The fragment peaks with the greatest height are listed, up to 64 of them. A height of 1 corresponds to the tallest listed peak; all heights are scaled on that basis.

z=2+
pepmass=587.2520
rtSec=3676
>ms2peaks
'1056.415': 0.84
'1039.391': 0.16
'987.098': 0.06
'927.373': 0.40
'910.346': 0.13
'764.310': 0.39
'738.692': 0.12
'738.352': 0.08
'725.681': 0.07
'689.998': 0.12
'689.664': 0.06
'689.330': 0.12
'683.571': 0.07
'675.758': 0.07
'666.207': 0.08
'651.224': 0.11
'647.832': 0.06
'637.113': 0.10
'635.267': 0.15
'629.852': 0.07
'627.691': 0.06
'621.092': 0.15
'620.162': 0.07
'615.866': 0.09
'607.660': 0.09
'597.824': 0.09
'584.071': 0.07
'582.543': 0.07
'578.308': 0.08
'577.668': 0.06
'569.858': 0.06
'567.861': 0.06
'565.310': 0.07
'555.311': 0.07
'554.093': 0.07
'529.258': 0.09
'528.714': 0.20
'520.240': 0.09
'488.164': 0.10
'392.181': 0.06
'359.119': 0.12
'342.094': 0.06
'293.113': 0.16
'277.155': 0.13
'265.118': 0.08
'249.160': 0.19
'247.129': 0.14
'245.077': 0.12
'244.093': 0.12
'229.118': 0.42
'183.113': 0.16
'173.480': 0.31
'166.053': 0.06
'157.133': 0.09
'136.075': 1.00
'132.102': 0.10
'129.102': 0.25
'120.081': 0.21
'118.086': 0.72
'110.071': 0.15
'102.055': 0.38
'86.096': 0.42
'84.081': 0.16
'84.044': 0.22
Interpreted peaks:
mz,ion
118.09,y1
247.13,y2
277.16,b2
520.24,b4
635.27,b5
764.31,b6
927.37,b7
1056.42,b8
229.12,y2-H2O
392.18,y3-H2O
910.35,b7-NH3
1039.39,b8-NH3
249.16,a2
244.09,int NE
245.08,int ED
265.12,int EY-CO
293.11,int EY
359.12,int NED
488.16,int NEDE
84.04,imm(E-H2O)
86.10,imm(L/I)
102.06,imm(E)
136.08,imm(Y)
Candidates:
1. YINEDEYEV, probability 99%
Modifications: none
Chemical formula: C52H72N10O21
Theoretical neutral mass: 1172.4873 Da
Error: +1.8 ppm
Matched intensity: 61%
Protein match: Ubiquitin carboxyl-terminal hydrolase 7 (USP7, Q93009)

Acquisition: In terms of species, the sample is from Homo sapiens. Conditions of this sample: run type: fraction series; strain: SK-N-MC expressing HLA-A*02:01; material: cells; health: Ewing sarcoma; treatment: interferon gamma; dose: 100 IU/mL; time: 24 h; extract: HLA class I peptides (bb7.2 immunoprecipitation); fraction: 5. Digestion enzyme: none used. The spectra come from Orbitrap Fusion, and fragmentation was by HCD.